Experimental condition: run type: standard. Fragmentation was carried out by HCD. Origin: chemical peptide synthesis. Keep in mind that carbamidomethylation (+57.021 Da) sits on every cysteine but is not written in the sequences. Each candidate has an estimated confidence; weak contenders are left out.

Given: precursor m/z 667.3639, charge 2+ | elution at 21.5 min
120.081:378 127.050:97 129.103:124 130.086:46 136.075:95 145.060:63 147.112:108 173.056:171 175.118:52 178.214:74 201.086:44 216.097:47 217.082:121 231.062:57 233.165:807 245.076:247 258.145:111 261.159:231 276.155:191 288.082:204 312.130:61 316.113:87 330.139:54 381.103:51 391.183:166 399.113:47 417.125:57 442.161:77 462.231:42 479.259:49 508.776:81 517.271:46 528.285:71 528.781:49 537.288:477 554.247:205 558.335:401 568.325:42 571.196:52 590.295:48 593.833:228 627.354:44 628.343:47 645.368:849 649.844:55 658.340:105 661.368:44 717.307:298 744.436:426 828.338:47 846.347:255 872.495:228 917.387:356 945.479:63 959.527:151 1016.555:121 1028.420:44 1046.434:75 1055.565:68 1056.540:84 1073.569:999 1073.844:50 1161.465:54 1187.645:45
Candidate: FLGGSQVSPSRAK
P(correct): 0.99
Alternatives: -
Modified residues: none
Mass error: -1.3 ppm
Stretches of unproven order: P9-A12
Matched peaks:
120.081 378 imm F
127.050 97 int. GS-H2O
129.103 124 y1-H2O
130.086 46 y1-NH3
136.075 95 unassigned
145.060 63 int. GS
147.112 108 y1
173.056 171 unassigned
175.118 52 unassigned
178.214 74 unassigned
201.086 44 unassigned
216.097 47 int. SQ
217.082 121 unassigned
231.062 57 unassigned
233.165 807 a2
245.076 247 unassigned
258.145 111 unassigned
261.159 231 b2
276.155 191 unassigned
288.082 204 unassigned
312.130 61 unassigned
316.113 87 unassigned
330.139 54 int. GGSQ
381.103 51 unassigned
391.183 166 unassigned
399.113 47 unassigned
417.125 57 unassigned
442.161 77 unassigned
462.231 42 b5
479.259 49 unassigned
508.776 81 y10++
517.271 46 unassigned
528.285 71 y11-H2O++
528.781 49 y11-NH3++
537.288 477 y11++
554.247 205 unassigned
558.335 401 y5
568.325 42 unassigned
571.196 52 unassigned
590.295 48 b6
593.833 228 y12++
627.354 44 y6-H2O
628.343 47 y6-NH3
645.368 849 y6
649.844 55 unassigned
658.340 105 unassigned
661.368 44 unassigned
717.307 298 unassigned
744.436 426 y7
828.338 47 unassigned
846.347 255 unassigned
872.495 228 y8
917.387 356 unassigned
945.479 63 unassigned
959.527 151 y9
1016.555 121 y10
1028.420 44 unassigned
1046.434 75 unassigned
1055.565 68 y11-H2O
1056.540 84 y11-NH3
1073.569 999 y11
1073.844 50 unassigned
1161.465 54 unassigned
1187.645 45 unassigned